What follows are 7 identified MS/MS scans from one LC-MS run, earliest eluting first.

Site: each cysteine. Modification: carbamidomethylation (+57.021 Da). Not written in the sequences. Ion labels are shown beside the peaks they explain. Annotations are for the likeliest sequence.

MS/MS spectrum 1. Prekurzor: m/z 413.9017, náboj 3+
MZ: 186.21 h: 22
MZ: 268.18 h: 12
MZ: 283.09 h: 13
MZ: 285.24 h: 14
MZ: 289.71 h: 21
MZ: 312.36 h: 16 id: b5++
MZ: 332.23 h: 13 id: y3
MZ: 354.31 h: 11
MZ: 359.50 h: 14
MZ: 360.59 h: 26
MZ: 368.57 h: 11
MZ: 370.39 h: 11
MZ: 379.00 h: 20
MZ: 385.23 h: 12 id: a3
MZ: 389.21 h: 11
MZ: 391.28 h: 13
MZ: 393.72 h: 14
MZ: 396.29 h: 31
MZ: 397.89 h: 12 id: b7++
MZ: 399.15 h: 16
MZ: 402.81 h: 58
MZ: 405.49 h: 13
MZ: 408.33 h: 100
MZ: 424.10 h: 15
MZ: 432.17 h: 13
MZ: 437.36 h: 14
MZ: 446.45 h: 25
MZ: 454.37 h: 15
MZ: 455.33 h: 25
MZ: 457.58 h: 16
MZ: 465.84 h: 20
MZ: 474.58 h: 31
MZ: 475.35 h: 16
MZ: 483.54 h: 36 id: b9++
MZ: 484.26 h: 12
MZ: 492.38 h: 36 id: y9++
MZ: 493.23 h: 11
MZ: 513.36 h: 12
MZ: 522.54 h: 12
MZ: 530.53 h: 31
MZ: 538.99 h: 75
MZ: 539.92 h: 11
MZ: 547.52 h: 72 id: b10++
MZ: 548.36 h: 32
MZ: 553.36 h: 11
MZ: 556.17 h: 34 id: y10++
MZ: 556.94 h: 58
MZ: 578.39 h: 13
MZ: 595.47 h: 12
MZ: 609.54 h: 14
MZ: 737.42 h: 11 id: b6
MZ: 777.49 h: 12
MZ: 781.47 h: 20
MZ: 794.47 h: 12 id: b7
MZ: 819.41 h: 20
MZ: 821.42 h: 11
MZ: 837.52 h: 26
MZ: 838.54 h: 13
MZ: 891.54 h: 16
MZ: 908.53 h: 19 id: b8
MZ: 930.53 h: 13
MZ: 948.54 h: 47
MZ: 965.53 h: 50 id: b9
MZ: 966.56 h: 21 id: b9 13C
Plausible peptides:
1. KQRPINGNGKQ (prob. 99%)
Molecular formula: C51H90N20O16
Monoisotopic mass: 1238.6844 Da
Explained intensity: 24%
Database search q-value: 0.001
Organism: Pogona vitticeps
Measured neutral mass: 1238.683 Da

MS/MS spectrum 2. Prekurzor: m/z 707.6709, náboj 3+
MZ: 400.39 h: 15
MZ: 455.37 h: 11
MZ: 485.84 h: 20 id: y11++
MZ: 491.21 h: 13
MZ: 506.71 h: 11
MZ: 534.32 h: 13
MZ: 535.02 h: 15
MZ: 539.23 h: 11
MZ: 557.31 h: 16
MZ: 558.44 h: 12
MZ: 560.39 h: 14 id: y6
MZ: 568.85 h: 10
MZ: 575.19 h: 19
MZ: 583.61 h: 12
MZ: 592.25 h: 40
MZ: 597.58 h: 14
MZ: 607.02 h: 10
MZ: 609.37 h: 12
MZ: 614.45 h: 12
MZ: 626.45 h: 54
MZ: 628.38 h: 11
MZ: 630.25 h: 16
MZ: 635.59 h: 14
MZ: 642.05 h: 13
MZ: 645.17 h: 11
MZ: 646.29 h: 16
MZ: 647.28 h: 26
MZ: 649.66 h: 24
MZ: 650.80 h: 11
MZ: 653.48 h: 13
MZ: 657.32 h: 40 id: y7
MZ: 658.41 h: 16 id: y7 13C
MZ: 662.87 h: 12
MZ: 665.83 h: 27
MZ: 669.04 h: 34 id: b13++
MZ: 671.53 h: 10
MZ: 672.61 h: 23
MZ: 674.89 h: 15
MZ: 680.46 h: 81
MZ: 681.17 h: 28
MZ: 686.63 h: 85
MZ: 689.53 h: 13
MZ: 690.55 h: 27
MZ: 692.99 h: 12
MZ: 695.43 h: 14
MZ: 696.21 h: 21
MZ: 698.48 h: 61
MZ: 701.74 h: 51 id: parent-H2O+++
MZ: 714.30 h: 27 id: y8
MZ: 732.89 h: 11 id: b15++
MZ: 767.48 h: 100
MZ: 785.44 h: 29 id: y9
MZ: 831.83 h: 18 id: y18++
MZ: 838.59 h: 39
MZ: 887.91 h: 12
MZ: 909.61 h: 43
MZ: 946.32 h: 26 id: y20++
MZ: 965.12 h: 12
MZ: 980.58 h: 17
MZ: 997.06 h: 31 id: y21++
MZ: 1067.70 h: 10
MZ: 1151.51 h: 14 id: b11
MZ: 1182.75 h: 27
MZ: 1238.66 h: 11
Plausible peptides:
1. KTTQSGQM[Oxidation]SGEGKAGPPGGSSR (prob. 90%)
Molecular formula: C83H141N29O34S
Monoisotopic mass: 2119.9916 Da
Explained intensity: 22%
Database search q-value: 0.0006
Organism: Pogona vitticeps
Measured neutral mass: 2119.991 Da

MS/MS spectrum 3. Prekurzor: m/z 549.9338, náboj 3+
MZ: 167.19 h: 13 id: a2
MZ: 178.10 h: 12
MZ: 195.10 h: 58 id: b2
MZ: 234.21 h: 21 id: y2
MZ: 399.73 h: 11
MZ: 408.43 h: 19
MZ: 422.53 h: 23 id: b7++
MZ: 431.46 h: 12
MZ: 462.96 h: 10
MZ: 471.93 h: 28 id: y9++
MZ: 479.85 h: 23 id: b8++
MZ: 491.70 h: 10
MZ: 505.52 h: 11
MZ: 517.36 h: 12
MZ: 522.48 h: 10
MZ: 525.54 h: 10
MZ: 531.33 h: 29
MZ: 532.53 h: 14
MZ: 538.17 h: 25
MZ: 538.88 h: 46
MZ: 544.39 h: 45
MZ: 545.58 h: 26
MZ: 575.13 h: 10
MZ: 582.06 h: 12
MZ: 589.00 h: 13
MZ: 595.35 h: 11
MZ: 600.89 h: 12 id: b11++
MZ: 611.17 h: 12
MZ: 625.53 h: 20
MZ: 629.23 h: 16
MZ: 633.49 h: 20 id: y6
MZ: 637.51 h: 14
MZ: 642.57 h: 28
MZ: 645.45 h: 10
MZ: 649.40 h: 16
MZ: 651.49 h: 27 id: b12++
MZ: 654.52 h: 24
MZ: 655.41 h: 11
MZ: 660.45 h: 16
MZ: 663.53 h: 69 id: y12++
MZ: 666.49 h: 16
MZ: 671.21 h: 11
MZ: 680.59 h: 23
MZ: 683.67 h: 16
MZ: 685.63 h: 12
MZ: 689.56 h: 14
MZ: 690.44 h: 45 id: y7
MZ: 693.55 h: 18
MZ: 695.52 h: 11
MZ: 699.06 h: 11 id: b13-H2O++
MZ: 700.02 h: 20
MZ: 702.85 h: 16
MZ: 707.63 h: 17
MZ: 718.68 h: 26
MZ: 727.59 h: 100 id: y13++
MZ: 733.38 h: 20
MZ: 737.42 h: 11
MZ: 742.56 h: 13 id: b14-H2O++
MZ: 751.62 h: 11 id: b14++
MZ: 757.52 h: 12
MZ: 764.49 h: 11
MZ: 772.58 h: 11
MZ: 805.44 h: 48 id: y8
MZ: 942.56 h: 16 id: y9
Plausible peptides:
1. GHKGYYHDGQGTLSK (prob. 99%)
Molecular formula: C72H106N22O23
Monoisotopic mass: 1646.7801 Da
Explained intensity: 41%
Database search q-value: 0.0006
Organism: Pogona vitticeps
Measured neutral mass: 1646.780 Da

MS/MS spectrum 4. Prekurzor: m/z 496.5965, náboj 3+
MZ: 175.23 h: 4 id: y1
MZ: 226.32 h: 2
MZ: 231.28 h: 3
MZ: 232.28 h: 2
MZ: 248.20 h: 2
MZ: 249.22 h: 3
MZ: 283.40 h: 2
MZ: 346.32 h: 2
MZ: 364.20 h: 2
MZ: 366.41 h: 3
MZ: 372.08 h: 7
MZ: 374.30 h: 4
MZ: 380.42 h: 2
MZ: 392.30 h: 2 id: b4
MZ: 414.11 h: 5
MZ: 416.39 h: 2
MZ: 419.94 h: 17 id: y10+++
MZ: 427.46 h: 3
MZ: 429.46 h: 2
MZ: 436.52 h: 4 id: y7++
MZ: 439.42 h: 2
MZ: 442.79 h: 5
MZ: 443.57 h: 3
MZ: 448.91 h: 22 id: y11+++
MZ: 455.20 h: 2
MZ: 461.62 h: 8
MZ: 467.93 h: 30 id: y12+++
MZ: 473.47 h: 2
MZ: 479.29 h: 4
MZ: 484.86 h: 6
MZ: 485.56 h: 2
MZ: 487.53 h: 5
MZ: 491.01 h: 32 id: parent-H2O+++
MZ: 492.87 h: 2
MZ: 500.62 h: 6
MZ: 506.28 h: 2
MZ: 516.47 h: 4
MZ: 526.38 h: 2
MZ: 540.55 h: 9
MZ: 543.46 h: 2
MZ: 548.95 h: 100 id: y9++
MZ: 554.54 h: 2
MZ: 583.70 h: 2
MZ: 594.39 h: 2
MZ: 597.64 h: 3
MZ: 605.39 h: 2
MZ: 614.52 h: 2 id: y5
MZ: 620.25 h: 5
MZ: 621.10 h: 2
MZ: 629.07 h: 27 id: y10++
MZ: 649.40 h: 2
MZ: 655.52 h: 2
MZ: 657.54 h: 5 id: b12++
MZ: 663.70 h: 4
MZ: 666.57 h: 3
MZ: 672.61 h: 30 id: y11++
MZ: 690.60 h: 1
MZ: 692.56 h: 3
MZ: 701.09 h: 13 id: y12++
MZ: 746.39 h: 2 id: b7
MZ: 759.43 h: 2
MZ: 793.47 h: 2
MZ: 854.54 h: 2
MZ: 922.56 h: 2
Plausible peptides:
1. SGSCPKEQAVLRR (prob. 99%)
Molecular formula: C60H106N22O20S
Monoisotopic mass: 1486.7674 Da
Explained intensity: 66%
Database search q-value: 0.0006
Organism: Pogona vitticeps
Measured neutral mass: 1486.768 Da

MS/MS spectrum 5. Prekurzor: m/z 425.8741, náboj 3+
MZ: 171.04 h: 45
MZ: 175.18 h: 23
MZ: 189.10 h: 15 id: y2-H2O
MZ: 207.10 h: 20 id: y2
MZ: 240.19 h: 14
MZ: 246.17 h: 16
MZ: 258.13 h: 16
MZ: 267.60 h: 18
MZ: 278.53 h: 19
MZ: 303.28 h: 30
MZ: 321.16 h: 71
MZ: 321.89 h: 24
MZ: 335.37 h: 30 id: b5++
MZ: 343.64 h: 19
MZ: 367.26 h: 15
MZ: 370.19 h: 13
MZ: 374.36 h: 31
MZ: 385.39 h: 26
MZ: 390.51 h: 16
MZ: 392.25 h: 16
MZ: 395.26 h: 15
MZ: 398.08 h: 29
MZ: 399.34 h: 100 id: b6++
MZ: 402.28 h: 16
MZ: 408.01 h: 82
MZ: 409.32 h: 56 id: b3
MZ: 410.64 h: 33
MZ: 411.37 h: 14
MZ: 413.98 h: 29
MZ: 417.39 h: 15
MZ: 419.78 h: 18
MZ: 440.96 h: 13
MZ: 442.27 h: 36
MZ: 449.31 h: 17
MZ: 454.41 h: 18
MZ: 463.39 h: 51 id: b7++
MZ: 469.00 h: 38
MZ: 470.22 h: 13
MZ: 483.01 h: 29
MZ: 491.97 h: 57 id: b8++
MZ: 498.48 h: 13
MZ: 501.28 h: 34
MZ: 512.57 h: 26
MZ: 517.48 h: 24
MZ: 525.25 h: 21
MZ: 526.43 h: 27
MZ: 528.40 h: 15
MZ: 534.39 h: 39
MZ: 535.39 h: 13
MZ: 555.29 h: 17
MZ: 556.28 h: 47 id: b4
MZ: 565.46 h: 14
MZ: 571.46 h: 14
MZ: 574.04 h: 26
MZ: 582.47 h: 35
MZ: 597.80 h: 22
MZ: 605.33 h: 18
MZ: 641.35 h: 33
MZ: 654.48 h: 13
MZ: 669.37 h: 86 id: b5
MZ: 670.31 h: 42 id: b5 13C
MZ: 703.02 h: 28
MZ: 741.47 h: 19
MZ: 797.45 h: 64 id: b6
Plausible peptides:
1. HRDFIQQGSST (prob. 99%)
Molecular formula: C53H82N18O19
Monoisotopic mass: 1274.6004 Da
Explained intensity: 31%
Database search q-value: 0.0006
Organism: Pogona vitticeps
Measured neutral mass: 1274.600 Da

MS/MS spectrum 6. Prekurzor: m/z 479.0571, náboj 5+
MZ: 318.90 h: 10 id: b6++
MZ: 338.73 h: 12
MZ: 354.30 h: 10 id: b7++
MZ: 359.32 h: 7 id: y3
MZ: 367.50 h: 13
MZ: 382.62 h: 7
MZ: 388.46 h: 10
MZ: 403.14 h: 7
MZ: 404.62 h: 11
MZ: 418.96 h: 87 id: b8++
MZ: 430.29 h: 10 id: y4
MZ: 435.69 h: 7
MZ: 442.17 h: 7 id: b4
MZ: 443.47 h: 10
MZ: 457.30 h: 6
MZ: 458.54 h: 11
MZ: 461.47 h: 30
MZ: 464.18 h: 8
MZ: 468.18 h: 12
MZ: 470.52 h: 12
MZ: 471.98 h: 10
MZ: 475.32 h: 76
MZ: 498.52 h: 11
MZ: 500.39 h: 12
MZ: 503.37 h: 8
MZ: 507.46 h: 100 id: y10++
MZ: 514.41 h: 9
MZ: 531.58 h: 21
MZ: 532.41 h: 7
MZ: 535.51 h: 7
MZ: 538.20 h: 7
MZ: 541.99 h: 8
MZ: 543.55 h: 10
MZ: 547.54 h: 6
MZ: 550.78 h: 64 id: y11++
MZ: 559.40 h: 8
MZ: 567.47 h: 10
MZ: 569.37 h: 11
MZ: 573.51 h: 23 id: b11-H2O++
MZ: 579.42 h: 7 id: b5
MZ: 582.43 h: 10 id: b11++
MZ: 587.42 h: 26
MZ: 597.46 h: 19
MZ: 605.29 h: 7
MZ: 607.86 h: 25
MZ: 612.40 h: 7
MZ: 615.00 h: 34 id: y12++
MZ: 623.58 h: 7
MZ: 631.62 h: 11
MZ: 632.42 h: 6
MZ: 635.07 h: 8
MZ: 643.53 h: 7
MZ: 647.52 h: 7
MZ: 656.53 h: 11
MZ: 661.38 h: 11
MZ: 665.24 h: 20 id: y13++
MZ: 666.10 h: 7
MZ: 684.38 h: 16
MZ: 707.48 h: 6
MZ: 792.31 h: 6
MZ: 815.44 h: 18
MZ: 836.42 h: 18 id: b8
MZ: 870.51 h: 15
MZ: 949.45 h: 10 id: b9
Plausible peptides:
1. ARVDHGAEIITQSPGRSSVASPR (prob. 99%)
Molecular formula: C99H167N35O34
Monoisotopic mass: 2390.2415 Da
Explained intensity: 41%
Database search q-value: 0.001
Organism: Pogona vitticeps
Measured neutral mass: 2390.249 Da

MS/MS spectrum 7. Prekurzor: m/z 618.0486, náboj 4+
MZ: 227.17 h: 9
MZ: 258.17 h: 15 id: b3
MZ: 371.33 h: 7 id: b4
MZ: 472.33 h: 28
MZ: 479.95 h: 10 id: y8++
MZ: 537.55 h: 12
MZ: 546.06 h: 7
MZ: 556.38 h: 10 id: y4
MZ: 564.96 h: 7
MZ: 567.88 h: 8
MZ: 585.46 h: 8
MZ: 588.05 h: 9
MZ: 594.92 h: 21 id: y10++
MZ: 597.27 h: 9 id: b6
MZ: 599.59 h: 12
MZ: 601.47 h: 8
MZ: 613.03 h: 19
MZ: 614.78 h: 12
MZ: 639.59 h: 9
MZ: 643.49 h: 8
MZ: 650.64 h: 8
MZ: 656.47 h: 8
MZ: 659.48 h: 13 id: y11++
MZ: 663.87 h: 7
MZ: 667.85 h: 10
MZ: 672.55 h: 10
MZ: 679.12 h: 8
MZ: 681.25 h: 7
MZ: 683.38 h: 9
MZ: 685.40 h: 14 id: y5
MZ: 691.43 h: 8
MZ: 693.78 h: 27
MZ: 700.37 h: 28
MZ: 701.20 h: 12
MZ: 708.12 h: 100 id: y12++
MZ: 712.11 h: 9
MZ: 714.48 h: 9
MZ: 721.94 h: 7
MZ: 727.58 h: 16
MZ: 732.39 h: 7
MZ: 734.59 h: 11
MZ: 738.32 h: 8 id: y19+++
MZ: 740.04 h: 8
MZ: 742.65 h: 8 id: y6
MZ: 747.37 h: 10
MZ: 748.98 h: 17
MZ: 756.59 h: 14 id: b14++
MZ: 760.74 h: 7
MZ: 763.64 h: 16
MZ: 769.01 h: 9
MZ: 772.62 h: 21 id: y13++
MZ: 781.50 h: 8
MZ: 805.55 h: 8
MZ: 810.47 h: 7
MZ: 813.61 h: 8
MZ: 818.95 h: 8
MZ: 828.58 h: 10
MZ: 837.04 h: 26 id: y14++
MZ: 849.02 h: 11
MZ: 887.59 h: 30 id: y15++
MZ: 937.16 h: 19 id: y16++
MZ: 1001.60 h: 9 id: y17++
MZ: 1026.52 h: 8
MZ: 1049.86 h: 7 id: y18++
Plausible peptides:
1. SAVIPEVTEEPEDDSEGEPKRR (prob. 99%)
Molecular formula: C102H165N29O42
Monoisotopic mass: 2468.1667 Da
Explained intensity: 41%
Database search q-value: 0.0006
Organism: Pogona vitticeps
Measured neutral mass: 2468.165 Da

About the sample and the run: The sample was obtained from Pogona vitticeps. enzyme=trypsin. Instrument | Orbitrap Fusion Lumos. Fragment m/z values are accurate only to about 0.5.